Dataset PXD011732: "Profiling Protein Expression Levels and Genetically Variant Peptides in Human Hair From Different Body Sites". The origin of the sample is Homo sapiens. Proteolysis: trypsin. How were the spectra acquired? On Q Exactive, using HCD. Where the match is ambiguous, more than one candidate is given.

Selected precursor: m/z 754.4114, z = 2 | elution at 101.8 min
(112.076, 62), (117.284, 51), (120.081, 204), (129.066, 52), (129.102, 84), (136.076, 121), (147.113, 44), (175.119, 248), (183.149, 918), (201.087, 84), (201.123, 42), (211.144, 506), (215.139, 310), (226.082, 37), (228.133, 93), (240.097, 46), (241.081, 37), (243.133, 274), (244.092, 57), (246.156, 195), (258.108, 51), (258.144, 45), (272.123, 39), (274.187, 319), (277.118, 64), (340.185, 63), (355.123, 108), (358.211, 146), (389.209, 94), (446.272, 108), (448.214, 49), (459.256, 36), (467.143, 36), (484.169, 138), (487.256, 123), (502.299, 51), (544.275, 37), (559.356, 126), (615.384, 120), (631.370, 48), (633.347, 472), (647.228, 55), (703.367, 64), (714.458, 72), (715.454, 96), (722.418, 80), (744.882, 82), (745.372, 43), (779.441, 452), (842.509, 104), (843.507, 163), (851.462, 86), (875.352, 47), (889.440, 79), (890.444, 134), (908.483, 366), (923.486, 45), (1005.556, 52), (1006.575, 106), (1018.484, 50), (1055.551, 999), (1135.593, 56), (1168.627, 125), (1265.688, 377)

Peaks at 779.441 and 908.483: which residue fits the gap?
The interval measures 129.042 and matches glutamate (E), residue mass 129.043.

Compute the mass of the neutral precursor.
The calculation (m/z − 1.00728) × 2 returns 1506.808 Da.

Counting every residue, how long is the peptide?
The peptide has 13 residues.

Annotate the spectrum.
y9 = 1055.551; PI-CO internal = 183.149; PI internal = 211.144; y11(2+) = 633.347; y7 = 779.441; y11 = 1265.688; y8 = 908.483; a2 = 215.139; b2 = 243.133; y1 = 175.119; imm F = 120.081; PIF internal = 358.211; y5 = 559.356; y10 = 1168.627; EPIF internal = 487.256; imm Y = 136.076; y4 = 446.272; y6 = 722.418; FE internal = 277.118; b3 = 340.185; IS internal = 201.123; PIFEG internal = 544.275

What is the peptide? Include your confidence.
IEPIFEGYISALR (99%)

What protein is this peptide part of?
Keratin, type II cuticular Hb2 (KRT82, Q9NSB4), residues 165 to 177.

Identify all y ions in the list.
y1, y4, y5, y6, y7, y8, y9, y10 and y11.

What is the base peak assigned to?
The ion observed at m/z 1055.551 is y9. It represents the last 9 residues (FEGYISALR), charge 1+.

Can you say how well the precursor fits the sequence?
That is an error of 0.0 ppm, since the calculated m/z is 754.4114.